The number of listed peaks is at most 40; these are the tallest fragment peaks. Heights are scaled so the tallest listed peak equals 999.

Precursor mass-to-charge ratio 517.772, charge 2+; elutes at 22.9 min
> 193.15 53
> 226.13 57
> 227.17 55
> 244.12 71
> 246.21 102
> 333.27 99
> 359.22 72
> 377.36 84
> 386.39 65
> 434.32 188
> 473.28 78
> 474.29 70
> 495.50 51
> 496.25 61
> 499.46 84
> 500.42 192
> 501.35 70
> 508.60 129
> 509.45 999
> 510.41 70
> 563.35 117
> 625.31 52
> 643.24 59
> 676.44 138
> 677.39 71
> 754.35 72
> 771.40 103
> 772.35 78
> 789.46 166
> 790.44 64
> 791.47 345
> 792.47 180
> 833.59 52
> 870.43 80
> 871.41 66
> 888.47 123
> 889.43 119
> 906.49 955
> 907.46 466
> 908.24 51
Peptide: KDDLETSVK
Confidence: near certain
PTMs: none
Bonds covered: 8 of 8
Ion assignments: b2-H2O (226.13), b2 (244.12), y2 (246.21), y3 (333.27), b3 (359.22), y4 (434.32), prec-H2O^2 (508.60), y5 (563.35), y6 (676.44), y6 iso1 (677.39), b7-H2O (771.40), b7 (789.46), b7 iso1 (790.44), y7 (791.47), y7 iso1 (792.47), b8-H2O (870.43), b8 (888.47), y8 (906.49), y8 iso1 (907.46)

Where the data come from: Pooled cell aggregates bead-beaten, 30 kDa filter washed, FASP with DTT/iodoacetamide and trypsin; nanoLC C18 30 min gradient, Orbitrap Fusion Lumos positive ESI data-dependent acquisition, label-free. The sample: organism: enrichment culture (Acetobacterium wieringae and Comamonas sp.); material: cells; medium: H2/bicarbonate minimal medium; treatment: no isoprene; time: 10 days. The peptides come from proteins digested with trypsin. MS/MS on Orbitrap Fusion Lumos, fragmentation by HCD. Fragments were measured at unit resolution, so match them within 0.5 m/z.